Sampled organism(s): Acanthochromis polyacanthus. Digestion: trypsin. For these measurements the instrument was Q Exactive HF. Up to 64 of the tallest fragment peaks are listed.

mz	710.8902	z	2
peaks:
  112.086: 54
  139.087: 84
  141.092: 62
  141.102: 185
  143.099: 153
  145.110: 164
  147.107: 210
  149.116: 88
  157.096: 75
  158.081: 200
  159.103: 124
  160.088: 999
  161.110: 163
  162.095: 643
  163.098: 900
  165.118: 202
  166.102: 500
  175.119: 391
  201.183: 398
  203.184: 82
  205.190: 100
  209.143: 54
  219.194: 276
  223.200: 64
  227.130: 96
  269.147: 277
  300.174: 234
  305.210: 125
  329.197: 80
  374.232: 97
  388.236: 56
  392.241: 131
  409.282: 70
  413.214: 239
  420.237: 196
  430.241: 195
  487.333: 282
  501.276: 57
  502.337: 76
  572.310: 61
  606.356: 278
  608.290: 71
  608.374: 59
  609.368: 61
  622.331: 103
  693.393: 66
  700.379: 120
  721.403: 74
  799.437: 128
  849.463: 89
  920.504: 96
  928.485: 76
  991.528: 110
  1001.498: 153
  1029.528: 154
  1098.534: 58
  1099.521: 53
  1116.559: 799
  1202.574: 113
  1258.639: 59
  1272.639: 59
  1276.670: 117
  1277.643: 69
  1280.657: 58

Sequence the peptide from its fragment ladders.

Given a precursor m/z of 710.8902 and a charge of 2+, the neutral mass equals 1419.766 Da.

y ladder as read from the C-terminus, with water plus a proton (19.018) as the base:
y1 175.119: +156.101 = R
y? 430.241: +255.122 = an open gap
y? 501.276: +71.035 = A
y? 572.310: +71.034 = A
y? 700.379: +128.069 = Q
y? 799.437: +99.058 = V
y? 928.485: +129.048 = E
y? 1029.528: +101.043 = T
MH+ - last y ion: 391.25 = S with the terminal +304.21

b ions, from the N-terminus, starting at a proton (1.007):
b1 392.241: +391.234 = S with the terminal +304.21
b3 622.331: +230.090 = a gap consistent with E + T, or M + V
b4 721.403: +99.072 = V
b5 849.463: +128.060 = Q
b6 920.504: +71.041 = A
b7 991.528: +71.024 = A

What the steps support is (+304.21)-STEVQAA(255.122 Da)R; they leave the rest open.

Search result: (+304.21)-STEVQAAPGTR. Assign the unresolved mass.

PGT accounts for the 255.122 gap (calc. 255.122).
Total: 1419.762 Da calculated, 1419.766 Da from the precursor.

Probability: 99%
Annotation: y1 (175.119), y4 (430.241), y5 (501.276), y6 (572.310), y7 (700.379), y8 (799.437), y9 (928.485), y10 (1029.528), b1 (392.241), b3 (622.331), b4 (721.403), b5 (849.463), b6 (920.504), b7 (991.528), y4-NH3 (413.214), immonium R-NH3 (112.086), cleaved tag (305.210)